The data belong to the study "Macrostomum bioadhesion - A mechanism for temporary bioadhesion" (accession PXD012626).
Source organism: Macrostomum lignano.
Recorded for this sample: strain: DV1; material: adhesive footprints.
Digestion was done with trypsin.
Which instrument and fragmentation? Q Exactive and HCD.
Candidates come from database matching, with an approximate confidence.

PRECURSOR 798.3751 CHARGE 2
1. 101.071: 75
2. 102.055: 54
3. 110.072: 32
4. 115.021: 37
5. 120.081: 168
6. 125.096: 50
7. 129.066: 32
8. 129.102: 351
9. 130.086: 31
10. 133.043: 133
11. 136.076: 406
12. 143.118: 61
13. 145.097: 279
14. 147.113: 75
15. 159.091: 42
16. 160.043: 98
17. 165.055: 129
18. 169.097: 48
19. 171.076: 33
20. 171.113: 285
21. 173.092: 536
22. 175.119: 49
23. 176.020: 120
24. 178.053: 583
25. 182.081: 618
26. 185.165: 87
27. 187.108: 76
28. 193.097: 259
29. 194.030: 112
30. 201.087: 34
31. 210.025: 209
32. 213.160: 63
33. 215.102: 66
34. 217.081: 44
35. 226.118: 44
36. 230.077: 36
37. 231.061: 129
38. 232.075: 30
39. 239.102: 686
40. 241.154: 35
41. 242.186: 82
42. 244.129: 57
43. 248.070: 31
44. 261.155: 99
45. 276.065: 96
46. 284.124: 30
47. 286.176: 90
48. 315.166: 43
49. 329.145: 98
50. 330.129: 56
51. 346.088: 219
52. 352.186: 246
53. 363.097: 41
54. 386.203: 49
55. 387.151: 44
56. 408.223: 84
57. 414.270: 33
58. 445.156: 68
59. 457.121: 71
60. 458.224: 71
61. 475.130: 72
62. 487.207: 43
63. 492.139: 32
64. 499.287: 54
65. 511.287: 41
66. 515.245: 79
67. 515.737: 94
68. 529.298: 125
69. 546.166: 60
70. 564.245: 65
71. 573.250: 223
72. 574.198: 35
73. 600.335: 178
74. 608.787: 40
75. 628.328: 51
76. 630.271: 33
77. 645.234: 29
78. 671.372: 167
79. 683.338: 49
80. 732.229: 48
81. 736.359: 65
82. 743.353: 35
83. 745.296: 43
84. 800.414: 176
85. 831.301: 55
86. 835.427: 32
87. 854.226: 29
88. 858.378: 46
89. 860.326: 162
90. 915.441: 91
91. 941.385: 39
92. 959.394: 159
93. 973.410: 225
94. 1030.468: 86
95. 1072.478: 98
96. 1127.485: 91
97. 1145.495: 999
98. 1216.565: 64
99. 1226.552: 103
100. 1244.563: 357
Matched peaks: 1145.495 b11 | 239.102 y2 | 182.081 y1 | 173.092 b2 | 136.076 immonium Y | 1244.563 b12 | 171.113 int(IG) | 145.097 a2 | 352.186 y3 | 573.250 b11++ | 346.088 int(DDD) | 600.335 b6 | 800.414 b8 | 671.372 b7 | 231.061 int(DD) | 529.298 b5 | 1226.552 b12-H2O | 515.737 b10++ | 915.441 b9 | 1127.485 b11-H2O | 286.176 b3 | 185.165 int(VI-CO) | 1030.468 b10 | 242.186 int(IK) | 187.108 int(DV-CO) | 475.130 int(EDDD) | 458.224 b9++ | 445.156 int(DDDV) | 215.102 int(DV) | 564.245 b11-H2O++ | 1216.565 a12 | 213.160 int(VI) | 143.118 int(IG-CO) | 244.129 int(KD) | 330.129 int(DDV) | 102.055 immonium E | 386.203 int(KDAA) | 387.151 int(DAAE) | 315.166 int(KDA) | 511.287 b5-H2O | 201.087 int(AE) | 414.270 b4
Sequence: TAIKDAAEDDDVIGY
Assignment confidence: 0.99
PTMs: none; Elemental formula: C68H106N16O28; Monoisotopic mass: 1594.7362 Da; Intensity explained: 60%; Cleavages seen: 13 of 14; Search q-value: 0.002; Neutral mass: 1594.736 Da